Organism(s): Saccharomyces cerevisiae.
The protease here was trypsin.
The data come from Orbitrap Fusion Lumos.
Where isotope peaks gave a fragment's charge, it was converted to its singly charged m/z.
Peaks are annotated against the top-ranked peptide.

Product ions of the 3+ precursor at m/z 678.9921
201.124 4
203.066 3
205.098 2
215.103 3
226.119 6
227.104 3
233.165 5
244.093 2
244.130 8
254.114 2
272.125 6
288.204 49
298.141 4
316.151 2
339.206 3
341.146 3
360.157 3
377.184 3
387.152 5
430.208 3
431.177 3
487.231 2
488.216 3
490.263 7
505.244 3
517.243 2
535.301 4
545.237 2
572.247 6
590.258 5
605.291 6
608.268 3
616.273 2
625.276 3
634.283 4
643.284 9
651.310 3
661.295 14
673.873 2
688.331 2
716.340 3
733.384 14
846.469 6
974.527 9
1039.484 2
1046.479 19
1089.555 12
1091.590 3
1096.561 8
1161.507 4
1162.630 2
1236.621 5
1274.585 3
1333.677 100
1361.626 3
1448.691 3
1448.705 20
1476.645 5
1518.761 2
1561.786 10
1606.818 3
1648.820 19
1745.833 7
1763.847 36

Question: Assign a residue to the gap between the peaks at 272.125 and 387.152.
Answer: A gap of 115.027 fits aspartate (D), residue mass 115.027.

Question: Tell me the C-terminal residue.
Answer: It is arginine (R).

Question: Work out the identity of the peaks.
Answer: y_2 +IR 288.204, y_4 +SD 490.263, y_5 +D 605.291, y_6 +K 733.384, y_7 +I 846.469, y_8 +Q 974.527, y_9 +D 1089.555, y_10 +F 1236.621, y_11 +P 1333.677, y_12 +D 1448.705, y_13 +L 1561.786, y_14 +S 1648.820, y_15 +D 1763.847, b_3 +N[Deamidated]GV 272.125, b_4 +D 387.152, y_12-NH3 2+ 716.340, y_15-H2O 1745.833, b_3-H2O 254.114, a_3 244.130, int SL 201.124, int DS 203.066, int VD 215.103, int DQ 244.093, int DSL-H2O 298.141, int DSL 316.151, int DPF 360.157, int DSLD 431.177, int PFDQ 488.216

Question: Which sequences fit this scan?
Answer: N[Deamidated]GVDSLDPFDQIKDSDIR, probability 90%

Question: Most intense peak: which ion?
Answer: Peak at m/z 1333.677, assigned y_11: the last 11 residues (PFDQIKDSDIR), charge 1+.

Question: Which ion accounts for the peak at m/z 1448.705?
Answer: For m/z 1448.705, the assignment is y_12: the last 12 residues (DPFDQIKDSDIR), charge 1+.

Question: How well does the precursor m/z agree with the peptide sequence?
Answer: Error +0.1 ppm vs. calculated m/z 678.9920.